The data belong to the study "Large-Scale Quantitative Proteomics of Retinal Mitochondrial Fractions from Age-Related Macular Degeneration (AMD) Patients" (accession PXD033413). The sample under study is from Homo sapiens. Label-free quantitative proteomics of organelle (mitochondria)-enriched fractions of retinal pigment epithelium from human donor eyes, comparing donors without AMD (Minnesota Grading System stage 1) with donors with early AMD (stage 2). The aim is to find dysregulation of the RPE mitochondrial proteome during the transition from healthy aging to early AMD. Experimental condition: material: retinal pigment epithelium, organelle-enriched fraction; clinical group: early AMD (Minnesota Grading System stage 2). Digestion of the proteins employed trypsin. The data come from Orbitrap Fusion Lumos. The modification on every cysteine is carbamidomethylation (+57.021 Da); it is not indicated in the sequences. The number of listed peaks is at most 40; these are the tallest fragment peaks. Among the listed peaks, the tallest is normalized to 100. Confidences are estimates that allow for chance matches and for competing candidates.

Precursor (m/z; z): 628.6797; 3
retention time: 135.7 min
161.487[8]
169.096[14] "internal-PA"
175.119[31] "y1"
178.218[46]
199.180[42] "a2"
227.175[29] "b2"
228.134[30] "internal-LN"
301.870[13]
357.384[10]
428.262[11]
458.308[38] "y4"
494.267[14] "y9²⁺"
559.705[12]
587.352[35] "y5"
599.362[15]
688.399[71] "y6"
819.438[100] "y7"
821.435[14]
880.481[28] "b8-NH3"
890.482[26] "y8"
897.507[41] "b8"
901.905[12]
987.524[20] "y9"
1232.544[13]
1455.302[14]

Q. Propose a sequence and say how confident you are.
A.
1. LLLNLSENPAMTEGLLR, probability 0.99